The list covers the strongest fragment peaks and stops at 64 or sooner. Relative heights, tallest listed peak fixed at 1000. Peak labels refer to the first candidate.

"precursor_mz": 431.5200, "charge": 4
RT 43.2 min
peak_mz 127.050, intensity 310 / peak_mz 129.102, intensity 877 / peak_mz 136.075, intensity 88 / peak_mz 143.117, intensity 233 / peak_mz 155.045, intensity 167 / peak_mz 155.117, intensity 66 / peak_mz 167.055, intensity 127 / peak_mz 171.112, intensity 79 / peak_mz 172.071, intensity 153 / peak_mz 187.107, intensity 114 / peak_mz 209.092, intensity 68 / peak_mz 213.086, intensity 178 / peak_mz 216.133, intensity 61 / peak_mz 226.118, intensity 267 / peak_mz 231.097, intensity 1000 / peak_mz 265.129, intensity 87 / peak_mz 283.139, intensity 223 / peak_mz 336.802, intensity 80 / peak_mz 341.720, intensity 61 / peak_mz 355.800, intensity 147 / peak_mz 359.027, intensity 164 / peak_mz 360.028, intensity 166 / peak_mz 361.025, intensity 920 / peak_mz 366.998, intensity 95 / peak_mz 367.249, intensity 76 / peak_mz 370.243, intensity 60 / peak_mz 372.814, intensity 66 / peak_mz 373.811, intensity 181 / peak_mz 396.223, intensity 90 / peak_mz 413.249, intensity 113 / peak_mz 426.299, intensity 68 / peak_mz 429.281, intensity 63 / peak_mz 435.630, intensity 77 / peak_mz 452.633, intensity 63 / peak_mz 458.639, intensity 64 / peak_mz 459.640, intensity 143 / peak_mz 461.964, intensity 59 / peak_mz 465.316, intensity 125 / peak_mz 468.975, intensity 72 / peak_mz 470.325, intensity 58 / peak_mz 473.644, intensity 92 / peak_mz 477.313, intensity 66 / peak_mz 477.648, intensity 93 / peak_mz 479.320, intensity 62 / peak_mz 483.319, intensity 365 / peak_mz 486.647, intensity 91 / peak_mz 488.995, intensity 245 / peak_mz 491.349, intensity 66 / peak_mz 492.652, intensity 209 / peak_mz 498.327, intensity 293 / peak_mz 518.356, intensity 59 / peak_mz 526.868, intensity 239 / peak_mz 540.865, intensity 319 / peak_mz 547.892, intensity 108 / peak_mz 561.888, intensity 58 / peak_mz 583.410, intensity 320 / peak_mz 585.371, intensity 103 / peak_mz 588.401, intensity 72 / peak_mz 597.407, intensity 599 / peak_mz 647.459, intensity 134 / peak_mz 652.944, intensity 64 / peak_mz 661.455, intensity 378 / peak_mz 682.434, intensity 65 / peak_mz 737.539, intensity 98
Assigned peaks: b2-NH3 at 155.045, b2 at 172.071, y2-H2O at 213.086, y2 at 231.097, b3-NH3 at 283.139, b6^2 at 341.720, int. KGLA at 370.243, b4-NH3 at 396.223, b4 at 413.249, b14^3 at 498.327, b6 at 682.434
Possible sequences: {"GNKILRILKSKGLAPD": 0.90}
Mass error: -0.4 ppm
Share of listed intensity explained: 21%
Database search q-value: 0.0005
Protein's organism: Homo sapiens
Stretches of unproven order: G1-N2, K3-I4, L5-R6, I7-A14, P15-D16

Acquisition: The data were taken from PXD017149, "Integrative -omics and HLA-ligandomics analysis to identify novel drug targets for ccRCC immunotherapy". Sample origin: Homo sapiens. No protease step here; the peptides were measured undigested. Instrument used: LTQ Orbitrap. Fragmentation used: HCD.